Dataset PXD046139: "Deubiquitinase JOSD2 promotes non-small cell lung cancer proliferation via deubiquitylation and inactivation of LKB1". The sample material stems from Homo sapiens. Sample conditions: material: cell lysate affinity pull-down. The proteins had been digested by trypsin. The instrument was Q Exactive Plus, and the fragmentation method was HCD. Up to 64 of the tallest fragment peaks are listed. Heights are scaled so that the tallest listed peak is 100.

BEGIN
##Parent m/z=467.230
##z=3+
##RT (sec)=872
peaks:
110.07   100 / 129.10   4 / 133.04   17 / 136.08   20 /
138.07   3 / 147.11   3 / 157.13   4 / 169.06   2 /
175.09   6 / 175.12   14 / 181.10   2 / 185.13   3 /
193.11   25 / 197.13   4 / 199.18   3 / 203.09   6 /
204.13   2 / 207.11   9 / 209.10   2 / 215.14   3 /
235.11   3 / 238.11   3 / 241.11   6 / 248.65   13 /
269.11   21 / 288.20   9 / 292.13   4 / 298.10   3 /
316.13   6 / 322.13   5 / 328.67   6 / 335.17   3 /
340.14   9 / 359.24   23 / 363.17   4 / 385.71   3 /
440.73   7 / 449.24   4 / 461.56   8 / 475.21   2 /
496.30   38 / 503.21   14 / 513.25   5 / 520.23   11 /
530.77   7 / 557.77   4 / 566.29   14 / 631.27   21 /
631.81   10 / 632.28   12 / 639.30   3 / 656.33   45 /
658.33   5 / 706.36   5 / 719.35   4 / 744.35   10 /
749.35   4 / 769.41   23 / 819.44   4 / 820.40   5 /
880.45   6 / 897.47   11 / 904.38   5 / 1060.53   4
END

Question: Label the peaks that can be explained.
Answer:
175.12 → y(1)
288.20 → y(2)
359.24 → y(3)
496.30 → y(4)
248.65 → y(4)^2+
656.33 → y(5)
328.67 → y(5)^2+
769.41 → y(6)
897.47 → y(7)
449.24 → y(7)^2+
1060.53 → y(8)
530.77 → y(8)^2+
566.29 → y(9)^2+
631.81 → y(10)^2+
269.11 → b(2)
340.14 → b(3)
503.21 → b(4)
631.27 → b(5)
316.13 → b(5)^2+
744.35 → b(6)
904.38 → b(7)
639.30 → y(5)-NH3
880.45 → y(7)-NH3
440.73 → y(7)-NH3^2+
557.77 → y(9)-NH3^2+
322.13 → b(3)-H2O
241.11 → a(2)
461.56 → prec-NH3^3+
157.13 → internal-AL-CO
175.09 → internal-MA-CO
185.13 → internal-AL
203.09 → internal-MA
207.11 → internal-AY-CO
209.10 → internal-HA
235.11 → internal-AY
292.13 → internal-YQ
298.10 → internal-C(cam)H
363.17 → internal-AYQ
110.07 → immonium H
133.04 → immonium C(cam)
136.08 → immonium Y

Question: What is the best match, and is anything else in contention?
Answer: HMAYQLC(cam)HALR, probability 99%

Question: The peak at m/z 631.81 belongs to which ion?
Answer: m/z 631.81 is assigned as y(10)^2+, that is, the last 10 residues (MAYQLCHALR), charge 2+.

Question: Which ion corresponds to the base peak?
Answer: m/z: 110.07 | Ion: immonium H | Description: the immonium ion of histidine